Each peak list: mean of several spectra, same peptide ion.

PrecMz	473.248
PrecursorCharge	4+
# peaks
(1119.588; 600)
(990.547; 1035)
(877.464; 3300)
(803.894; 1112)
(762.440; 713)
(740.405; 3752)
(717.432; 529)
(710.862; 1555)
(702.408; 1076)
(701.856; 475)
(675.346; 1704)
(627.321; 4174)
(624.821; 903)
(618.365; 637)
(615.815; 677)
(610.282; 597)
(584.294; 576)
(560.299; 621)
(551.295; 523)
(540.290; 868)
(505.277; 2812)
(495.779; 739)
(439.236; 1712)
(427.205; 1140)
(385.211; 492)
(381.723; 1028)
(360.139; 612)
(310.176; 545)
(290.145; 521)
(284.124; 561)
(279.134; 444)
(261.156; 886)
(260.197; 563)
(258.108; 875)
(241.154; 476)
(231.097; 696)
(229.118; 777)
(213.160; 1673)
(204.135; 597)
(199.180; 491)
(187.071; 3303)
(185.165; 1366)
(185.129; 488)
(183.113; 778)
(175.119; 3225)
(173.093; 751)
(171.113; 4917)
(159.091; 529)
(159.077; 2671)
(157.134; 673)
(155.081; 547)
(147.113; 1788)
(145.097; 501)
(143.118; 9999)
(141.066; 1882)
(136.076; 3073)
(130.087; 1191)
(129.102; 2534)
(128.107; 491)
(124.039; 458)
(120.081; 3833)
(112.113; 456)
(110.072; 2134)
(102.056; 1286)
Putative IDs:
* AVIGEATEELHLSLHDR: 99%
Elemental formula: C81H132N24O28
Share of listed intensity explained: 65%
Bond coverage: 14 of 16
Source protein: Phosphoribosylformylglycinamidine synthase (purL, P15254)
Species: Escherichia coli
Identified fragments:
m/z 175.119: y1
m/z 290.145: y2
m/z 427.205: y3
m/z 540.290: y4
m/z 627.321: y5
m/z 740.405: y6
m/z 877.464: y7
m/z 439.236: y7^2
m/z 990.547: y8
m/z 495.779: y8^2
m/z 1119.588: y9
m/z 560.299: y9^2
m/z 624.821: y10^2
m/z 675.346: y11^2
m/z 710.862: y12^2
m/z 803.894: y14^2
m/z 171.113: b2
m/z 551.295: y9-H2O^2
m/z 615.815: y10-H2O^2
m/z 701.856: y12-H2O^2
m/z 143.118: a2
m/z 145.097: internal-AT-CO
m/z 155.081: internal-AT-H2O
m/z 159.077: internal-GE-CO
m/z 173.093: internal-AT
m/z 185.165: internal-VI-CO
m/z 187.071: internal-GE
m/z 213.160: internal-VI
m/z 231.097: internal-TE
m/z 258.108: internal-GEA
m/z 360.139: internal-TEE
m/z 102.056: immonium E
m/z 110.072: immonium H

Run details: The sample material stems from Escherichia coli. Precursor fragmentation: HCD.